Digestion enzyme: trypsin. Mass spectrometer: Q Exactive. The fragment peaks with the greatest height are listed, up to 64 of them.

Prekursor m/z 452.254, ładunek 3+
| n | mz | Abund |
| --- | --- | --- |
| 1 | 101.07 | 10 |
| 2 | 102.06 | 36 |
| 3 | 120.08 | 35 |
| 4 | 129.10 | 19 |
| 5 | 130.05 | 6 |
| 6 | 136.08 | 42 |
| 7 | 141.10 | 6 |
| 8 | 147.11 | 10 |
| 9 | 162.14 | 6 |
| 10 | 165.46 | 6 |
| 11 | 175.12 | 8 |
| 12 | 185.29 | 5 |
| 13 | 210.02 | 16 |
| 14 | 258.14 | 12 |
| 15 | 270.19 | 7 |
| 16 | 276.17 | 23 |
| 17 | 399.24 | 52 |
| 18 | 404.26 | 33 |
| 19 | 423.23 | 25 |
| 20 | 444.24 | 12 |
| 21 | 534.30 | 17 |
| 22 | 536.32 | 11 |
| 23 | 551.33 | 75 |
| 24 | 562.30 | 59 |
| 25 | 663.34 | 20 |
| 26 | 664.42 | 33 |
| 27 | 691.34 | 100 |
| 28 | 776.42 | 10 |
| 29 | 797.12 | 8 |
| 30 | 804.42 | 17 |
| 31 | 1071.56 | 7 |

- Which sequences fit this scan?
  RIEYELFTRK
Certainty: 99%

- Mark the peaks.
  147.11 y1 | 404.26 y3 | 551.33 y4 | 276.17 y4^2 | 664.42 y5 | 270.19 b2 | 399.24 b3 | 562.30 b4 | 691.34 b5 | 804.42 b6 | 129.10 y1-H2O | 534.30 y4-NH3 | 776.42 y6-NH3 | 663.34 a5 | 102.06 immonium E | 120.08 immonium F | 136.08 immonium Y

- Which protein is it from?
  Peptidyl-prolyl cis-trans isomerase (ECC02_006353, A0A7J6Y1K2, Trypanosoma cruzi), residues 94 to 103 (other genes whose proteins hold it: 2).